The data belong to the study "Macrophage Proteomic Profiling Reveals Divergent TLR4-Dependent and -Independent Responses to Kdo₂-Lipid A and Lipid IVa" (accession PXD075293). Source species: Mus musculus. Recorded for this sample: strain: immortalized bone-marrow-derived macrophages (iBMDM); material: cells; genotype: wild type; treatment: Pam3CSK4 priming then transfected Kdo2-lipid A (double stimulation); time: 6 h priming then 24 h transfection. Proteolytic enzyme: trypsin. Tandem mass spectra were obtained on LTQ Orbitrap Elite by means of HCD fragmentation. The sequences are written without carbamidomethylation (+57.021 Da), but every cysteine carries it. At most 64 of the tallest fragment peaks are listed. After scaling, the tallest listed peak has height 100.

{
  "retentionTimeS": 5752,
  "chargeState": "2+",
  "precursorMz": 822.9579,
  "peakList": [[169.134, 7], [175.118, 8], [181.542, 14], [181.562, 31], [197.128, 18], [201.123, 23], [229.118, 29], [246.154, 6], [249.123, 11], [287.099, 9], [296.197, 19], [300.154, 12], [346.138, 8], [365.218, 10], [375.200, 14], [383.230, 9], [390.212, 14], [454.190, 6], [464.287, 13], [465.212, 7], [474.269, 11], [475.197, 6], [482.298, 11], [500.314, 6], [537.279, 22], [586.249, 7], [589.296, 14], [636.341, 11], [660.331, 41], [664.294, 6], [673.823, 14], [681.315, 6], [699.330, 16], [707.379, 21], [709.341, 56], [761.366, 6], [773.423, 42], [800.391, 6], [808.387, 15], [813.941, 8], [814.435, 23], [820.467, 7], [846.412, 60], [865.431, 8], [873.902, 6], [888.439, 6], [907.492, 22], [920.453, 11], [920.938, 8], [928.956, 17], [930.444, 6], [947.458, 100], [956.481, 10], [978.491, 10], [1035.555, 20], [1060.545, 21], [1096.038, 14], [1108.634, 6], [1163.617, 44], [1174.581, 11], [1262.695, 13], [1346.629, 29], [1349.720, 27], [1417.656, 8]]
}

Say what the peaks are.
175.12 y1 +R | 390.21 y3 +SQ | 537.28 y4 +F | 636.34 y5 +V | 707.38 y6 +A | 820.47 y7 +L | 907.49 y8 +S | 1035.56 y9 +Q | 1163.62 y10 +Q | 1262.70 y11 +V | 1349.72 y12 +S | 773.42 y14++ +PV | 197.13 b2 +VP | 296.20 b3 +V | 383.23 b4 +S | 482.30 b5 +V | 1108.63 b11 | 365.22 b4-H2O | 464.29 b5-H2O | 169.13 a2 | 813.94 precursor-H2O++ | 814.44 precursor-NH3++

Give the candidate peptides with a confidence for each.
VPVSVQQSLAVFSQR - confident, 99%